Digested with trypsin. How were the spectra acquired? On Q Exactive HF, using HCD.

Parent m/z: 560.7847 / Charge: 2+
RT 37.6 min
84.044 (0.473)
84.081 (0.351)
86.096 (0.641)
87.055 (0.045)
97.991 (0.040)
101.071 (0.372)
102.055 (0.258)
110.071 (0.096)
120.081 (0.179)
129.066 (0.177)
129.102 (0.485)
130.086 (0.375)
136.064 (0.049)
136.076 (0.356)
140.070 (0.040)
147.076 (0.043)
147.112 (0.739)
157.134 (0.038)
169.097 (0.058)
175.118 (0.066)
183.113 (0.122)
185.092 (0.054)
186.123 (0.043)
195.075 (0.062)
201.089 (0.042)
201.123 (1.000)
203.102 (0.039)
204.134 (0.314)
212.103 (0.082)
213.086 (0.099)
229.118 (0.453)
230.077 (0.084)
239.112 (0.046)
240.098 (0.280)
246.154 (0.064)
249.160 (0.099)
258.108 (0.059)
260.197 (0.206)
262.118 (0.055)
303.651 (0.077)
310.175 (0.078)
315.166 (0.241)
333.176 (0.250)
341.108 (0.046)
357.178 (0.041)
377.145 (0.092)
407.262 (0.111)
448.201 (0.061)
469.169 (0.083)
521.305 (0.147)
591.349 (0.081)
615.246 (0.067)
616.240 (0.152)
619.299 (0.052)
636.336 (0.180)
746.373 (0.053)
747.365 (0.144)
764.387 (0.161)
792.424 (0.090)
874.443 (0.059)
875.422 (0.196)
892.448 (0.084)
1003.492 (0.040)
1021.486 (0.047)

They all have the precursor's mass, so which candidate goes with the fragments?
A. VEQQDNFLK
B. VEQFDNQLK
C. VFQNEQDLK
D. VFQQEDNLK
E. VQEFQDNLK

Best fit: A

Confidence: 99%
Annotated peaks: Imm-E-18 (84.044) | Imm-K-17 (84.081) | Imm-L/I (86.096) | Imm-N (87.055) | Imm-Q (101.071) | Imm-E (102.055) | Imm-F (120.081) | y1-18 (129.102) | y1-17 (130.086) | y1 (147.112) | a2 (201.123) | b2 (229.118) | internal-DN (230.077) | internal-EQ-18 (240.098) | internal-EQ (258.108) | y2 (260.197) | internal-NF (262.118) | b3 (357.178) | internal-DNF (377.145) | y3 (407.262) | y4 (521.305) | y5-17 (619.299) | y5 (636.336) | y6-18 (746.373) | y6-17 (747.365) | y6 (764.387) | y7-18 (874.443) | y7-17 (875.422) | y7 (892.448) | y8-18 (1003.492) | y8 (1021.486)